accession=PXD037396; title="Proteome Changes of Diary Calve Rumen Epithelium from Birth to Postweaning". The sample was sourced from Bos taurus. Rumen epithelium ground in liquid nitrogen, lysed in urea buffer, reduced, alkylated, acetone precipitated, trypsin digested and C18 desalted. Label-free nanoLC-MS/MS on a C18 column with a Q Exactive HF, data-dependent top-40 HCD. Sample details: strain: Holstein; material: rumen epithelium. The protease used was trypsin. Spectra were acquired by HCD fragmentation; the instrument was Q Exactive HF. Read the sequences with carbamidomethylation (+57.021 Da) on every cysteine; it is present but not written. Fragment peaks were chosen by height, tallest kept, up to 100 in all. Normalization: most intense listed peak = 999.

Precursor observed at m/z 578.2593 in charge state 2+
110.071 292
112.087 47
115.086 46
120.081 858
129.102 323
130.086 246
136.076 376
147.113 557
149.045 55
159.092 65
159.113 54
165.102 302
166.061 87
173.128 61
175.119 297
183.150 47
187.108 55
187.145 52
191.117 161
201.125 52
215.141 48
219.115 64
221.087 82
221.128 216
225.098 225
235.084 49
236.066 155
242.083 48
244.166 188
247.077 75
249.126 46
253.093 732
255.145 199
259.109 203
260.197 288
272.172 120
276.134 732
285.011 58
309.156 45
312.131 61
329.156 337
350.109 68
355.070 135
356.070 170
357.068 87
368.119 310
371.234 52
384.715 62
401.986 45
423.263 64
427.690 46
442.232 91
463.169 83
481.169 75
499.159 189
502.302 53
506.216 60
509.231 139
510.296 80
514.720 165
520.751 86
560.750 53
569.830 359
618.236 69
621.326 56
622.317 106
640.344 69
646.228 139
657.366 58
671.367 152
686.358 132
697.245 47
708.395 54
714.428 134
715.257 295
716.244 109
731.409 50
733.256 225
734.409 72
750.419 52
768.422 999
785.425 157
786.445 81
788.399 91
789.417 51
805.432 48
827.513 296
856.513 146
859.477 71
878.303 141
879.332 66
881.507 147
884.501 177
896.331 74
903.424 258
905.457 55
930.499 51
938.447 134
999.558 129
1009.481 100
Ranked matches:
- DHDMFSYIK [99%]
Mass error: -2.2 ppm | Explained intensity: 40% | Cleavages seen: 8 of 8 | Source protein: NADH dehydrogenase [ubiquinone] 1 subunit C2 (NDUFC2, Q02827) | Stretches of unproven order: none
Peak identities: imm(H) at 110.071; imm(F) at 120.081; y1-18 at 129.102; y1-17 at 130.086; imm(Y) at 136.076; y1 at 147.113; a2 at 225.098; b2-18 at 235.084; b2 at 253.093; y2 at 260.197; b3-18 at 350.109; b3 at 368.119; y3 at 423.263; b4 at 499.159; y4 at 510.296; y8^2 at 520.751; a5 at 618.236; y5-17 at 640.344; b5 at 646.228; y5 at 657.366; b6-18 at 715.257; b6 at 733.256; y6 at 788.399; b7-18 at 878.303; b7 at 896.331; y7 at 903.424